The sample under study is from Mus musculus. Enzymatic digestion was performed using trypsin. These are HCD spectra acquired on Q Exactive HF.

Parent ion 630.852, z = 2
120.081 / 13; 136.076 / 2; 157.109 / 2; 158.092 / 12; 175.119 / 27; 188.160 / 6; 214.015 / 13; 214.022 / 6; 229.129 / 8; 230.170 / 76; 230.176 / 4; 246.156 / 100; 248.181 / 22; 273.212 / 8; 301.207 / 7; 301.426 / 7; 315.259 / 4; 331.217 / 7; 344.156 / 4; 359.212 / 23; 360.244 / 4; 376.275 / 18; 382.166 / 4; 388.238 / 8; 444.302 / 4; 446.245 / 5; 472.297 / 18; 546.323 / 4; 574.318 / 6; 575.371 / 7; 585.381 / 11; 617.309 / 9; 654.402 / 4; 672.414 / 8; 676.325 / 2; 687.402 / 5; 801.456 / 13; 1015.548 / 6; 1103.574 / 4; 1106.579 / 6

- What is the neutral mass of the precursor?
  The calculation (m/z − 1.00728) × 2 returns 1259.689 Da.

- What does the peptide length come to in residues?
  9 residues long.

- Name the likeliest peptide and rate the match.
  [+229.1629]-ELLSEVDAR
Chance of being right: 99%

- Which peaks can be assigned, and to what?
  175.119	y1
246.156	y2
676.325	y6
359.212	b1
472.297	b2
585.381	b3
672.414	b4
801.456	b5
1015.548	b7
157.109	y1-H2O
158.092	y1-NH3
229.129	y2-NH3
344.156	y3-NH3
654.402	b4-H2O
331.217	a1
444.302	a2
230.170	intact tag

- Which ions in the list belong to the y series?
  y1, y2 and y6.

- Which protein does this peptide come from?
  SH2 domain-containing protein 3C (Sh2d3c, Q9QZS8), residues 574 to 582.